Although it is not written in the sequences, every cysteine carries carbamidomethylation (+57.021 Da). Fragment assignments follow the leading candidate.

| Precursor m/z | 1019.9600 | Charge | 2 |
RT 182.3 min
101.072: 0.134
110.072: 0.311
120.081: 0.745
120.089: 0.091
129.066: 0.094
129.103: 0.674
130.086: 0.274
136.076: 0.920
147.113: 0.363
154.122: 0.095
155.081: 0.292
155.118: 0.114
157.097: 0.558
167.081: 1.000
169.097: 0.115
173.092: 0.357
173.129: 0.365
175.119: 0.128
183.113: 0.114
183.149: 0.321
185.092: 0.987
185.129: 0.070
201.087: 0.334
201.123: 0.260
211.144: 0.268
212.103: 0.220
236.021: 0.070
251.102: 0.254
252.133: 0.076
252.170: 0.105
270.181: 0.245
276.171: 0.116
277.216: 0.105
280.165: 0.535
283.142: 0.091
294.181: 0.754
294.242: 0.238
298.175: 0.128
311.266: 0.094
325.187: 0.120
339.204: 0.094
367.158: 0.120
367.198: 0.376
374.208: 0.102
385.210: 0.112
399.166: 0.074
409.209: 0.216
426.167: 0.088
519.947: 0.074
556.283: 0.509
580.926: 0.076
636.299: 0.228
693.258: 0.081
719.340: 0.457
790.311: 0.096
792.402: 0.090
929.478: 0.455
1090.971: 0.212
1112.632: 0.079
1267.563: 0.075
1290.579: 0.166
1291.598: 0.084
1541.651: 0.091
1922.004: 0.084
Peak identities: 120.081 (F immonium), 129.103 (y(1)-H2O), 130.086 (y(1)-NH3), 136.076 (Y immonium), 147.113 (y(1)), 173.092 (a(2)), 201.087 (b(2)), 276.171 (y(2)-H2O), 280.165 (internal PSI-H2O), 294.181 (y(2)), 298.175 (internal PSI), 367.158 (b(4)-H2O), 374.208 (internal PLY), 385.210 (internal PSIS), 409.209 (y(3)), 426.167 (internal YFD), 556.283 (y(4)), 636.299 (internal PLYFD), 719.340 (y(5)), 929.478 (y(7)), 1541.651 (y(12))
First choice: AEPSISYSCN[Deamidated]PLYFDFK
Confidence: fair, 80%
Close rivals: AEPSISYSCNPLYFDFK at M+1 (speculative, 15%)
Protein: G patch domain-containing protein 8 (GPATCH8, Q9UKJ3); Protein's organism: Homo sapiens; Neutral mass: 2037.905 Da

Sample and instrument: The sample material stems from Homo sapiens. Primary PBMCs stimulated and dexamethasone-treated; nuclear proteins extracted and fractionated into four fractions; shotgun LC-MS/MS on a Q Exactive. Experimental condition: material: peripheral blood mononuclear cells; treatment: inflammatory stimulation plus dexamethasone; extract: nuclear proteins; method: Q Exactive LC-MS/MS. Peptides were generated by digestion with trypsin. Tandem mass spectra were obtained by HCD.